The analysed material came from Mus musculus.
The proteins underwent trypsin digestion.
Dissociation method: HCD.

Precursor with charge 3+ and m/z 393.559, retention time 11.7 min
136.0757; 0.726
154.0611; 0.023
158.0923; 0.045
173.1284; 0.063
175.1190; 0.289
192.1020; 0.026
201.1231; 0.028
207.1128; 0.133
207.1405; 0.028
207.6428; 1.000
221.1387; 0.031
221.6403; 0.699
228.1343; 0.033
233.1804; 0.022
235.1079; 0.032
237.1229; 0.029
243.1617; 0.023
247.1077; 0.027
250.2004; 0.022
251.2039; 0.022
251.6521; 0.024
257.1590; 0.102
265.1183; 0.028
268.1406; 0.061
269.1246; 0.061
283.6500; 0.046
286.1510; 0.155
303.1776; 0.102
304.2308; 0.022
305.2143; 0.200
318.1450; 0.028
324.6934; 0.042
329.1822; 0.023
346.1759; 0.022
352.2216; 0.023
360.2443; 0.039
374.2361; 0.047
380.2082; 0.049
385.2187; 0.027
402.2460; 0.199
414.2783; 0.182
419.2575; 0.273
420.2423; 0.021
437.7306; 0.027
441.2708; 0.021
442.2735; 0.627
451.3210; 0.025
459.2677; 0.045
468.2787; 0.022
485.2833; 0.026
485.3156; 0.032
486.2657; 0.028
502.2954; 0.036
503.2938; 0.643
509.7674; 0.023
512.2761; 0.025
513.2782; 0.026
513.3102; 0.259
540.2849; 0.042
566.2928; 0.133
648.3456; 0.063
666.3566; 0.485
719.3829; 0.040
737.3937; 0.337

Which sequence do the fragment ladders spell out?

The precursor at m/z 393.559, charge 3+, has a neutral mass of 1177.655 Da.

We read the y series from the C-terminus, starting from water plus a proton (19.018):
y1 175.1190: +156.1012 = R
y2 303.1776: +128.0586 = Q
y3 402.2460: +99.0684 = V
y4 503.2938: +101.0478 = T
y5 666.3566: +163.0628 = Y
y6 737.3937: +71.0371 = A
Step from the final y ion to the whole peptide (MH+): 441.27 = H with the terminal +304.21

b ladder (N-terminus first), start = proton (1.007):
b1 442.2735: +441.2662 = H with the terminal +304.21
b2 513.3102: +71.0367 = A

The match is [TMTpro]-HAYTVQR (calculated mass 1177.653 Da).

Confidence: secure, 99%
Explained peaks:
ion	m/z
y1	175.1190
y2	303.1776
y3	402.2460
y4	503.2938
y5	666.3566
y6	737.3937
b1	442.2735
b1^2	221.6403
b2	513.3102
b2^2	257.1590
y1-NH3	158.0923
y2-NH3	286.1510
y3-NH3	385.2187
y4-H2O	485.2833
y4-NH3	486.2657
y5-H2O	648.3456
y6-H2O	719.3829
b4-H2O^2	380.2082
a1	414.2783
a2	485.3156
int. TV-CO	173.1284
int. TV	201.1231
int. AY-CO	207.1128
int. VQ	228.1343
int. AY	235.1079
int. YT-CO	237.1229
int. YT-H2O	247.1077
int. YT	265.1183
int. TVQ	329.1822
immonium Y	136.0757
intact tag	305.2143